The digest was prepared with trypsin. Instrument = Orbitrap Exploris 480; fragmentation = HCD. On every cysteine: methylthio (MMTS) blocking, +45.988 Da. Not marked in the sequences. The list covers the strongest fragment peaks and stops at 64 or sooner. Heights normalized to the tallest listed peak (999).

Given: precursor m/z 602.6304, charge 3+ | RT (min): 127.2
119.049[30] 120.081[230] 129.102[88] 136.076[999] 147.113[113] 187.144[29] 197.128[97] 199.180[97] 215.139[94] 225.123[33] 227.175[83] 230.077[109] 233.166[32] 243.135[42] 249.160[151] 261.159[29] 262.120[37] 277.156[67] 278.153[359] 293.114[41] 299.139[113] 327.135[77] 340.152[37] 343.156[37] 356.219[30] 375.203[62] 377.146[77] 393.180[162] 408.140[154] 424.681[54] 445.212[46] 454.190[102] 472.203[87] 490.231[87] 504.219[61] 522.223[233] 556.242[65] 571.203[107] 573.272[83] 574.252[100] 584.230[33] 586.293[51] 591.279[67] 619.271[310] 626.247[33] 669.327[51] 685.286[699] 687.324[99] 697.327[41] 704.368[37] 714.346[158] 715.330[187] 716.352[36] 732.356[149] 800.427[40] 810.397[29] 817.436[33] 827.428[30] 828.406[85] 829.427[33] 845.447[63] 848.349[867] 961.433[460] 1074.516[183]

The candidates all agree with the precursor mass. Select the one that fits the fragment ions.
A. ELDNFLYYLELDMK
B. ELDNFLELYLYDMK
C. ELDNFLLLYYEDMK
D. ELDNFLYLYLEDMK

The answer is ELDNFLLLYYEDMK, option C. The b and y ions that match come to 8 for A, 10 for B, 14 for C and 9 for D.

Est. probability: 99%
Annotation: y1 = 147.113; y2 = 278.153; y3 = 393.180; y4 = 522.223; y5 = 685.286; y6 = 848.349; y6^2 = 424.681; y7 = 961.433; y8 = 1074.516; b2 = 243.135; b4 = 472.203; b5 = 619.271; b6 = 732.356; b7 = 845.447; y1-H2O = 129.102; y11-NH3^2 = 716.352; b2-H2O = 225.123; b3-H2O = 340.152; b4-H2O = 454.190; b6-H2O = 714.346; b6-NH3 = 715.330; b7-H2O = 827.428; b7-NH3 = 828.406; a2 = 215.139; a5 = 591.279; int. LL-CO = 199.180; int. LL = 227.175; int. DN = 230.077; int. FL-CO = 233.166; int. LY-CO = 249.160; int. FL = 261.159; int. NF = 262.120; int. LY = 277.156; int. YE = 293.114; int. YY-CO = 299.139; int. YY = 327.135; int. NFL = 375.203; int. DNF = 377.146; int. YED = 408.140; int. LDNF = 490.231; int. YYED = 571.203; Imm-F = 120.081; Imm-Y = 136.076